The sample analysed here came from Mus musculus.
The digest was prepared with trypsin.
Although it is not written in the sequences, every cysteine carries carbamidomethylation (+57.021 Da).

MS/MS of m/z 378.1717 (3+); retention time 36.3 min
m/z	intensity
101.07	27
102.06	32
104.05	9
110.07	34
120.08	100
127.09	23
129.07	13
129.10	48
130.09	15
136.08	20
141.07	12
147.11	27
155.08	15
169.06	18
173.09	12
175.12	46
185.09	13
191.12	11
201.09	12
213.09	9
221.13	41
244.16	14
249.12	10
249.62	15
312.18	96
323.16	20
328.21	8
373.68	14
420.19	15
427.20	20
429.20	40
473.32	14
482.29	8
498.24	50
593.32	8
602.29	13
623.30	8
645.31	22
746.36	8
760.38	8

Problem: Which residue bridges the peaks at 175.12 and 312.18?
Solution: Measured gap 137.06 versus residue mass 137.06: a match to histidine (H).

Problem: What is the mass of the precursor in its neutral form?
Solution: With 1.00728 as the proton mass, (m/z − 1.00728) × 3 = 1131.493 Da.

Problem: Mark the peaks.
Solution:
175.12: y1
312.18: y2
427.20: y3
498.24: y4
249.62: y4 2+
645.31: y5
323.16: y5 2+
746.36: y6
373.68: y6 2+
429.20: y7-H2O 2+
169.06: b2-H2O
102.06: a1
101.07: GA-CO internal
129.07: GA internal
173.09: AE-CO internal
201.09: AE internal
221.13: TF-CO internal
249.12: TF internal
110.07: imm H
120.08: imm F

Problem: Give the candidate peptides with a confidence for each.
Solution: {"EGAETFADHR": 0.99}

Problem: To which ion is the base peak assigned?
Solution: The peak at m/z 120.08 is the ion imm F, which here means the immonium ion of phenylalanine.

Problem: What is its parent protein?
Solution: Talin-1 (Tln1, P26039), residues 2007 to 2016.